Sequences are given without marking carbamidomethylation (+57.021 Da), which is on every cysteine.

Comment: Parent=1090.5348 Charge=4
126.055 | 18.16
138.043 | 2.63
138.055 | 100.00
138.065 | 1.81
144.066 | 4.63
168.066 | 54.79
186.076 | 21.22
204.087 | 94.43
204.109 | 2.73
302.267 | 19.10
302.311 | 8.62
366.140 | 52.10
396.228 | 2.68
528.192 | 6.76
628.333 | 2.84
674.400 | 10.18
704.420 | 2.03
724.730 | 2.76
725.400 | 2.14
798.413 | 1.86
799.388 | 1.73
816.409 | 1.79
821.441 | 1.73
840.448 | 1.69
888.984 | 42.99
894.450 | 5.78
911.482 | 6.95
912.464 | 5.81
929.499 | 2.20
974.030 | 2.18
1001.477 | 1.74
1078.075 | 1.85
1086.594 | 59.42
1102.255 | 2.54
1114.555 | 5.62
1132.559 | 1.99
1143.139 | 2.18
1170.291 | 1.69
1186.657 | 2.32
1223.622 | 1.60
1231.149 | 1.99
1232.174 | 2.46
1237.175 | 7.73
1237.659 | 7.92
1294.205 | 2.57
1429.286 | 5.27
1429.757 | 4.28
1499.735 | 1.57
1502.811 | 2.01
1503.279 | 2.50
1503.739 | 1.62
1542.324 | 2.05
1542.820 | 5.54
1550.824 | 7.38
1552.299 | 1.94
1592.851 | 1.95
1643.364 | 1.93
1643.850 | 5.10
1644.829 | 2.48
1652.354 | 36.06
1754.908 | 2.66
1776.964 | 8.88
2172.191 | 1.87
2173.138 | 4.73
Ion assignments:
| m/z | ion |
|---|---|
| 674.400 | y6 |
| 840.448 | y15^2 |
| 1776.964 | y16 |
| 888.984 | y16^2 |
| 974.030 | y18^2 |
| 2172.191 | y20 |
| 1086.594 | y20^2 |
| 724.730 | y20^3 |
| 1143.139 | y21^2 |
| 1186.657 | y22^2 |
| 1237.175 | y23^2 |
| 628.333 | b6 |
| 816.409 | b8 |
| 929.499 | b9 |
| 1078.075 | y20-NH3^2 |
| 798.413 | b8-H2O |
| 799.388 | b8-NH3 |
| 911.482 | b9-H2O |
| 912.464 | b9-NH3 |
| 138.055 | HexNAc fragment |
| 144.066 | HexNAc fragment |
| 168.066 | HexNAc-2H2O |
| 186.076 | HexNAc-H2O |
| 204.087 | HexNAc |
| 366.140 | HexHexNAc |
| 528.192 | Hex2HexNAc |
| 1223.622 | Y3^3 |
| 1550.824 | Y0^2 |
| 1652.354 | Y1^2 |
| 396.228 | internal IPQG |
Candidate: IADTN(HexNAc3Hex4)ITSIPQGLPPSLTELHLDGNKISR at M+1 [high]
PTMs: an N-glycan of composition HexNAc3Hex4 on N5 | Formula: C183H305N41O80 | Monoisotopic mass: 4357.1058 Da | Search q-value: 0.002 | Protein: Decorin (DCN, P07585) | Location: 207-235 | Protein's organism: Homo sapiens | Order not shown by the fragments: I1-I6, P10-Q11, G12-L13, P15-D23, G24-R29

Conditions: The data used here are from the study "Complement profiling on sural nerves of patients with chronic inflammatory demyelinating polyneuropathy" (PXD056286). This one is from Homo sapiens. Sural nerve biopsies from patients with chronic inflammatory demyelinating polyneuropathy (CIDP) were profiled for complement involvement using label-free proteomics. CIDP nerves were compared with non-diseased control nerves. Conditions of this sample: material: sural nerve. Proteolytic enzyme: trypsin. MS/MS on Q Exactive HF, fragmentation by HCD.